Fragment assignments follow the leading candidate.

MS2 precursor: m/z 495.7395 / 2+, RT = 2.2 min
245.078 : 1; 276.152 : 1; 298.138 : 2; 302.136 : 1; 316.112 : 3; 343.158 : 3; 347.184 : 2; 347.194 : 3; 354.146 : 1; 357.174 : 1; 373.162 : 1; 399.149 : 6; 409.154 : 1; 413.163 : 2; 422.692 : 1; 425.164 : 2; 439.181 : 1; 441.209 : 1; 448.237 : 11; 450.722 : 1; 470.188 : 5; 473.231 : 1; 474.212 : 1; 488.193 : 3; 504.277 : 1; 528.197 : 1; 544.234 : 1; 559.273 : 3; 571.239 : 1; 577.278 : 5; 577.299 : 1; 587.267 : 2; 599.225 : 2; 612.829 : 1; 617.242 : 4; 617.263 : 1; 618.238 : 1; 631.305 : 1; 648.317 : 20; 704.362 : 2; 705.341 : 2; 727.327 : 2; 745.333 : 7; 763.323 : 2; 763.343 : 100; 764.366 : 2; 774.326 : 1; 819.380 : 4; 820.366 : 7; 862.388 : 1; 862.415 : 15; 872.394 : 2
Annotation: y2 +EK 276.152, y3 +A 347.194, y4 +T 448.237, y5 +E 577.278, y6 +A 648.317, y7 +D 763.343, y8 +V 862.415, b3 +[+57.0215]-AVD 343.158, y5-H2O 559.273, y7-H2O 745.333, internal-DAE 316.112
Ranking:
1. [+57.0215]-AVDAETAEK, probability 85%
Modified residues: carbamidomethylation on the N-terminus; Theoretical neutral mass: 989.4666 Da; Matched intensity: 68%; Bonds covered: 7 of 8; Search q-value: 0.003; Protein match: Immunoglobulin G-binding protein G (spg, P06654); Residues: 316-324; Protein's organism: Streptococcus sp.; Order not shown by the fragments: E8-K9

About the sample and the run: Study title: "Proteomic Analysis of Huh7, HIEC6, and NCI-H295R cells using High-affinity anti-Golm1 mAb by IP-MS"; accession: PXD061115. The sample analysed here came from Homo sapiens. Recorded for this sample: strain: NCI-H295R; treatment: anti-Golm1 (GP73) antibody pull-down; extract: immunoprecipitation. Digested with trypsin. Instrument for these spectra: Bruker Daltonics timsTOF series.